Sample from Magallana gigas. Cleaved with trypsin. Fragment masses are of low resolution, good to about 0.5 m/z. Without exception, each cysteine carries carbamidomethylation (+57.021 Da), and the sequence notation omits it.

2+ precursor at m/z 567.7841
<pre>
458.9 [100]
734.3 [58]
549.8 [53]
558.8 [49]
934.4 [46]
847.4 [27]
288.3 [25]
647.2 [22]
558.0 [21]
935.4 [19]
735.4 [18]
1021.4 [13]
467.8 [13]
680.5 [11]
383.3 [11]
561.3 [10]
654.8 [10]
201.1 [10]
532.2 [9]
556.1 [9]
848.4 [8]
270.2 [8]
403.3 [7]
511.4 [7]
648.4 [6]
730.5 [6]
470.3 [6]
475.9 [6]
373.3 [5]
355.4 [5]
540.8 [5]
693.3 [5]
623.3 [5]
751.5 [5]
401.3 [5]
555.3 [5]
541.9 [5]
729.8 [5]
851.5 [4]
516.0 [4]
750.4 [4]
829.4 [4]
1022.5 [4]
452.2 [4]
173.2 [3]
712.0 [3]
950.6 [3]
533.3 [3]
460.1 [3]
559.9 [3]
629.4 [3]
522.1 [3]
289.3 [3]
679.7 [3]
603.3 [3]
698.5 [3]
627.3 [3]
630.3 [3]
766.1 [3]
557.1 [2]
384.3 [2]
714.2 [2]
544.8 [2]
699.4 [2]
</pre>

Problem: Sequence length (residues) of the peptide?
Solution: It has 10 residues.

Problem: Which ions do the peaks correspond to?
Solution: 403.3 [y3], 532.2 [y4], 647.2 [y5], 734.3 [y6], 934.4 [y8], 467.8 [y8^2+], 1021.4 [y9], 511.4 [y9^2+], 201.1 [b2], 401.3 [b4], 603.3 [b6], 629.4 [y5-H2O], 458.9 [y8-H2O^2+], 383.3 [b4-H2O], 470.3 [b5-H2O], 714.2 [b7-H2O], 173.2 [a2], 373.3 [a4], 288.3 [y2 or b3], 847.4 [y7 or b8], 558.8 [precursor-H2O^2+], 384.3 [b4-H2O iso1], 533.3 [y4 iso1], 648.4 [y5 iso1], 735.4 [y6 iso1], 935.4 [y8 iso1], 1022.5 [y9 iso1]

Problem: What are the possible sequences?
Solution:
1) ISSLSDEDLR, 0.99

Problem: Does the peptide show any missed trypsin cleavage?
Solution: None were missed.

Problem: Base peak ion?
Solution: Identity of m/z 458.9: y8-H2O^2+ - the last 8 residues (SLSDEDLR), charge 2+ after loss of water.